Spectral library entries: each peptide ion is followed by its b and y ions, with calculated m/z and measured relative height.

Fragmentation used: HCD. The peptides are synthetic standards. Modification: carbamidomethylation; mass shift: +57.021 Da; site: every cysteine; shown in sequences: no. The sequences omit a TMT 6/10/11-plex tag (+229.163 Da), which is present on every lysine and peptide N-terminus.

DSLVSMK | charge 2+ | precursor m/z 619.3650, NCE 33
345.1971 [809] b1
376.2757 [559] y1
432.2292 [420] b2
507.3162 [280] y2
545.3132 [729] b3
594.3483 [999] y3
644.3817 [739] b4
693.4167 [460] y4
731.4137 [290] b5
806.5007 [160] y5
862.4542 [110] b6
893.5328 [300] y6

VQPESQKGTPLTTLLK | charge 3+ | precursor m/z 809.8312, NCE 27
329.2386 [333] b1
376.2757 [333] y1
457.2972 [500] b2
489.3598 [166] y2
628.3741 [166] b7++
707.4088 [999] b9++
812.4772 [166] b11++
986.0981 [333] y14++
1014.6760 [166] y7
1050.1274 [166] y15++

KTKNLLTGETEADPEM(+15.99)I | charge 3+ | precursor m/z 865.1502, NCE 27
279.1373 [180] y2
408.1799 [10] y3
505.2327 [330] y4
620.2596 [40] y5
636.9340 [10] b5++
693.4760 [40] b6++
743.9998 [30] b7++
837.0319 [50] b9++
887.5557 [40] b10++
952.0770 [110] b11++
987.5956 [180] b12++
1045.1090 [999] b13++
1093.6354 [20] b14++
1158.1567 [190] b15++
1231.6744 [20] b16++

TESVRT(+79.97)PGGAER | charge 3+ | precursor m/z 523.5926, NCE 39
175.1190 [470] y1
293.6508 [60] y6++
304.1616 [30] y2
331.2179 [30] b1
401.7346 [280] b5++
432.2201 [60] y4
460.2605 [140] b2
489.2416 [100] y5
492.2417 [210] b6++
547.2925 [200] b3
569.2787 [90] b8++
586.2944 [999] y6
646.3609 [90] b4

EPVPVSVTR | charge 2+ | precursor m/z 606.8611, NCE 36
175.1190 [589] y1
276.1666 [30] y2
359.2128 [460] b1
456.2656 [90] b2
462.2671 [50] y4
555.3340 [380] b3
561.3355 [40] y5
658.3882 [270] y6
751.4551 [110] b5
757.4567 [60] y7
838.4872 [170] b6
854.5094 [999] y8

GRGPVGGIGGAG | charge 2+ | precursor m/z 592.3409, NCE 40
147.0764 [490] y2
204.0979 [140] y3
261.1194 [210] y4
405.7428 [589] b7++
443.2928 [200] b2
462.2849 [210] b8++
490.7956 [699] b9++
500.3142 [90] b3
519.3063 [999] b10++
554.8249 [300] b11++
696.4354 [80] b5
753.4569 [80] b6
810.4783 [330] b7
923.5624 [150] b8
980.5839 [120] b9
1037.6053 [150] b10

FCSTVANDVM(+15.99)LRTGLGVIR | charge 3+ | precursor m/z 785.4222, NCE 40
175.1190 [999] y1
288.2030 [80] y2
377.2386 [220] b1
387.2714 [20] y3
436.2773 [30] y8++
444.2929 [70] y4
492.8193 [110] y9++
537.2693 [170] b2
557.3770 [50] y5
614.3984 [260] y6
615.8712 [50] y11++
624.3013 [150] b3
673.3846 [20] y12++
715.4461 [320] y7
725.3490 [470] b4
824.4174 [380] b5
895.4545 [210] b6
1009.4974 [110] b7
1124.5244 [460] b8
1223.5928 [50] b9